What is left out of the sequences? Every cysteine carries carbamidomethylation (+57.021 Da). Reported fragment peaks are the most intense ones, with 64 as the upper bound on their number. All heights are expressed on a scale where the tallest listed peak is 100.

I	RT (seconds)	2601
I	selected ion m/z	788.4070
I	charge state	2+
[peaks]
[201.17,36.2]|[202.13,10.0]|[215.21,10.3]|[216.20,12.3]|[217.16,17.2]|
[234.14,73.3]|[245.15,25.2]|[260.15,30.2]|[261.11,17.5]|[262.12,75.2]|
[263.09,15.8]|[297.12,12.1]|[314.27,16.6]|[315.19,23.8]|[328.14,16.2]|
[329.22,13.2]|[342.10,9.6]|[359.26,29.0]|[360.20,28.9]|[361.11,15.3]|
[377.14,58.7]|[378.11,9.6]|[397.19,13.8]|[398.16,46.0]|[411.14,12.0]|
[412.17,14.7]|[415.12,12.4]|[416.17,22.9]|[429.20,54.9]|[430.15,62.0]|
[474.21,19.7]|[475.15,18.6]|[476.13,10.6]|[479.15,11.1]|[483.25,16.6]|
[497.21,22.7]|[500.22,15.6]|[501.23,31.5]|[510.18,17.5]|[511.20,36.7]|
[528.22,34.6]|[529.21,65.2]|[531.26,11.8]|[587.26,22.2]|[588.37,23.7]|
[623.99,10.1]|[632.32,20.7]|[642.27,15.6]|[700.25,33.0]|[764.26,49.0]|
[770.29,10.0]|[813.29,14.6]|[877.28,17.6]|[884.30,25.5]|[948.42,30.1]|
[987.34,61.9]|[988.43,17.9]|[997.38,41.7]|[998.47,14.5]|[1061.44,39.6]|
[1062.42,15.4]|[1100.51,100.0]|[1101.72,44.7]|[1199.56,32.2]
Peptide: SLNTVLALPM[Oxidation]SEER
Confidence: 0.99
PTMs: oxidation on M10 | Calculated monoisotopic mass: 1574.7974 Da | Backbone bonds with an ion: 7 of 13 | Observed mass: 1574.799 Da | Order taken from the database: S1-L2, P9-R14
Marked peaks: {"201.17": "b2+", "297.12": "b3-H2O+", "315.19": "b3+", "398.16": "b4-H2O+", "415.12": "y3-H2O+", "416.17": "b4+", "497.21": "b5-H2O+", "531.26": "y9++", "764.26": "y6+", "877.28": "y7+", "948.42": "y8+", "1061.44": "y9+", "1062.42": "y9+ iso1"}

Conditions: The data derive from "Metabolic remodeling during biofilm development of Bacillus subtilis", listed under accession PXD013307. Organism(s): Bacillus subtilis subsp. subtilis NCIB 3610 = ATCC 6051 = DSM 10. The sample: strain: NCIB 3610; material: pellicle biofilm cells; time: 28 h. Peptides were produced with trypsin as the protease. Ion dissociation was performed by HCD. Fragment tolerance: 0.5 m/z.